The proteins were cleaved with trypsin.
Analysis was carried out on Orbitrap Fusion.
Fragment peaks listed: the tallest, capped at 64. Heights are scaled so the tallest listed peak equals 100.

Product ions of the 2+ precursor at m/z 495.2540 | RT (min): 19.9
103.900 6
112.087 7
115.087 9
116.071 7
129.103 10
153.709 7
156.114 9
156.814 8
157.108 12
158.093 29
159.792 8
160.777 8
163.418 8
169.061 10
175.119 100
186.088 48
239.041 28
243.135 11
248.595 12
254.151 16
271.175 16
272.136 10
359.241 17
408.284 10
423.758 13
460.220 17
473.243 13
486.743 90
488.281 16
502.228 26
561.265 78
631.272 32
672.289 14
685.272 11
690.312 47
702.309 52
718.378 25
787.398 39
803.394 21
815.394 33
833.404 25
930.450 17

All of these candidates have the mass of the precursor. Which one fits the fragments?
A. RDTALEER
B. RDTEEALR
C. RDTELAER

(B)
b and y ions with a match: 5 for A, 10 for B and 7 for C.

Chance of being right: 99%
Explained peaks: {"y(1)": 175.12, "y(3)": 359.24, "y(4)": 488.28, "y(6)": 718.38, "y(7)": 833.40, "b(2)": 272.14, "b(4)": 502.23, "b(5)": 631.27, "b(6)": 702.31, "b(7)": 815.39, "y(1)-H2O": 157.11, "y(1)-NH3": 158.09, "y(2)-NH3": 271.18, "a(7)": 787.40, "precursor-NH3(2+)": 486.74, "immonium R-NH3": 112.09}